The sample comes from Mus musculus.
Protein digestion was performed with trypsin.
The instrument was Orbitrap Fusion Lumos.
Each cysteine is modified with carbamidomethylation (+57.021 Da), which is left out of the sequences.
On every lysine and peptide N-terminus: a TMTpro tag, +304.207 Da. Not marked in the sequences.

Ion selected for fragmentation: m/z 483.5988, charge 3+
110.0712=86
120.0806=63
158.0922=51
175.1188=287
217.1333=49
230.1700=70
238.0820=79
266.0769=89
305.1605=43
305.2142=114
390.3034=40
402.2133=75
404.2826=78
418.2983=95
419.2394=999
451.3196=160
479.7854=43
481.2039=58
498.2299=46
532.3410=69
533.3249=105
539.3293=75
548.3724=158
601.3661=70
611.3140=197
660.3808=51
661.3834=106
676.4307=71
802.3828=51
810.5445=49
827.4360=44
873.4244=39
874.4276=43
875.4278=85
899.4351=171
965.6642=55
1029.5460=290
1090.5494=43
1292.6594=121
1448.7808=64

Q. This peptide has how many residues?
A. 9 residues.

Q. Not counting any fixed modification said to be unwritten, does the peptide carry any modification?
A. Negative.

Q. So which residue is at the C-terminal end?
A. It is arginine (R).

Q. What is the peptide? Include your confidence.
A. DLPERDPFR [secure, 99%]

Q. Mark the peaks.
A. 419.2394 [y3+] | 1029.5460 [y8+] | 175.1188 [y1+] | 899.4351 [y7-NH3+] | 305.2142 [whole tag] | 533.3249 [b2+] | 402.2133 [y3-NH3+] | 1448.7808 [precursor+] | 120.0806 [imm(F)] | 802.3828 [y6-NH3+] | 158.0922 [y1-NH3+] | 498.2299 [int. PERD] | 305.1605 [y2-NH3+]

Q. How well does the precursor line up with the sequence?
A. Expected m/z 483.5987; deviation +0.1 ppm.

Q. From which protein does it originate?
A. U3 small nucleolar ribonucleoprotein protein IMP3 (Imp3, Q921Y2), residues 64 to 72.

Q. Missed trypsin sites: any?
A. Cleavage was missed after R5, for a total of 1.